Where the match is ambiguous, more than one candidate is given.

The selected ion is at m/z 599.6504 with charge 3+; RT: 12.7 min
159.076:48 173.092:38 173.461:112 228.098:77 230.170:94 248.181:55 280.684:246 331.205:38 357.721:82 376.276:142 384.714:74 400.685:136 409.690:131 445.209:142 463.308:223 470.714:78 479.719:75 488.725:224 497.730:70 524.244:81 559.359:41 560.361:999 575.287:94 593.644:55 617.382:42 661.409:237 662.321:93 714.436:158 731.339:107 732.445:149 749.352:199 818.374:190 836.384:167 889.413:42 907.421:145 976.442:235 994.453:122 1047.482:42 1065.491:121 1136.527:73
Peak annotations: 159.076 -> int. SA, 173.092 -> int. AT, 230.170 -> whole tag, 280.684 -> y3²⁺, 331.205 -> y4²⁺, 357.721 -> y5-H2O²⁺, 376.276 -> y1, 463.308 -> y2, 560.361 -> y3, 575.287 -> b3, 593.644 -> precursor-H2O³⁺, 661.409 -> y4, 662.321 -> b4, 714.436 -> y5-H2O, 731.339 -> b5-H2O, 732.445 -> y5, 749.352 -> b5, 818.374 -> b6-H2O, 836.384 -> b6, 889.413 -> b7-H2O, 907.421 -> b7, 976.442 -> b8-H2O, 994.453 -> b8, 1047.482 -> b9-H2O, 1065.491 -> b9, 1136.527 -> b10
ID: (tmt)-ETDSSSASAATPSK(tmt)
ID confidence: 0.99
Mods: a TMT 6/10/11-plex tag on the N-terminus and a TMT 6/10/11-plex tag on K14; Theoretical neutral mass: 1795.9205 Da; Precursor mass error: +4.9 ppm; Intensity explained: 76%; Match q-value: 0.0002; Protein: Ubiquitin carboxyl-terminal hydrolase 14 (USP14, P54578); Position in protein: 225-238; Species: Homo sapiens

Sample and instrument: The sample under study is from Homo sapiens. The sample: material: sperm from semen; clinical group: normal. Digestion protease: trypsin. Acquisition: HCD on Orbitrap Fusion.